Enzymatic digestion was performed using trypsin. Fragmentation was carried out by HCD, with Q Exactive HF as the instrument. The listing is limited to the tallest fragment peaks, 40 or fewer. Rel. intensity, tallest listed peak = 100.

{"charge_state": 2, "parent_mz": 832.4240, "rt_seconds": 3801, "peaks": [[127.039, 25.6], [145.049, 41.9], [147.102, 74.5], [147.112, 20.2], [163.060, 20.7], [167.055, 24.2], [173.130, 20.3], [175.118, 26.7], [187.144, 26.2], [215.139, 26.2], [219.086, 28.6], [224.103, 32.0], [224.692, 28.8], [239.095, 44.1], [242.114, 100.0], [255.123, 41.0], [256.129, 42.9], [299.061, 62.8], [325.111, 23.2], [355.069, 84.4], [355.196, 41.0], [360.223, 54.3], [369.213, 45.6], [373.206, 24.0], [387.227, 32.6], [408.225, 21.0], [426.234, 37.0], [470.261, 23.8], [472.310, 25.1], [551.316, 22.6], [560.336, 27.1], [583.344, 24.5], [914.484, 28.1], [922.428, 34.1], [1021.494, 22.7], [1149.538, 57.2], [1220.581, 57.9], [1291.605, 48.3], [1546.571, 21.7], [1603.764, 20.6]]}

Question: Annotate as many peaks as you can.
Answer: y1 +K = 147.112; y3 +NV = 360.223; y5 +TV = 560.336; y8 +C[+57.0215]SD = 922.428; y9 +V = 1021.494; y11 +GA = 1149.538; y12 +A = 1220.581; y13 +A = 1291.605; b4 = 373.206; b3-H2O = 242.114; b4-H2O = 355.196; b5-H2O = 426.234

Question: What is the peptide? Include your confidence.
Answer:
1. ASTLAAGAVC[+57.0215]SDTVNVK - very high

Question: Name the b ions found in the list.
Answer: b4.

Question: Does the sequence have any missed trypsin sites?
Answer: No.

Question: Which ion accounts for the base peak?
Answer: The peak at m/z 242.114 is the ion b3-H2O, which here means the first 3 residues (AST), charge 1+ after loss of water.

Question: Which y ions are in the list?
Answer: y1, y3, y5, y8, y9, y11, y12 and y13.